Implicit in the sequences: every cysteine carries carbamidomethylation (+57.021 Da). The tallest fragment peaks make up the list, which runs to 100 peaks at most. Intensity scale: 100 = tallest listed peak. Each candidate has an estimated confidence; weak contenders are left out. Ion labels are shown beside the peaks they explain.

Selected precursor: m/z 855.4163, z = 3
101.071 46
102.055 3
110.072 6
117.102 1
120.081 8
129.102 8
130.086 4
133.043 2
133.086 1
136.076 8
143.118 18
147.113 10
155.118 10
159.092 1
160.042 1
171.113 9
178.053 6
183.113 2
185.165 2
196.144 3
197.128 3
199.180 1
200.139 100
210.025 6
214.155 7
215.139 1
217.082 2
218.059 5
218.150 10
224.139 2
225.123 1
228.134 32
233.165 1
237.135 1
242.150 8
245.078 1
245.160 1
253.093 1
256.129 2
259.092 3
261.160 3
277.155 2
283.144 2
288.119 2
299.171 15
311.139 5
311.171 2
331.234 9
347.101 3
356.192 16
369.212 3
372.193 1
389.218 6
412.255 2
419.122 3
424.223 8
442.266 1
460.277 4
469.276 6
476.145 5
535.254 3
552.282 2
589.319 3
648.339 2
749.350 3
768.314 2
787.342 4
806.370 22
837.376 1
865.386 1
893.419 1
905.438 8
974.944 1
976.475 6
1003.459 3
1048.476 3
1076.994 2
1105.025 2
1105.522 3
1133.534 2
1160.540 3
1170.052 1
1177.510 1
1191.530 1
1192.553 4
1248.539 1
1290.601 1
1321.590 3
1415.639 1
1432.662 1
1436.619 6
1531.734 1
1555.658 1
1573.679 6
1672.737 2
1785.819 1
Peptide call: no confident match
Measured neutral mass: 2563.227 Da

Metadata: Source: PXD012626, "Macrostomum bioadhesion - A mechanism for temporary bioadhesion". The analysed material came from Macrostomum lignano. Sample details: strain: DV1; material: adhesive footprints. The protein sample was treated with trypsin for digestion. Fragmentation was carried out by HCD, with Q Exactive as the instrument.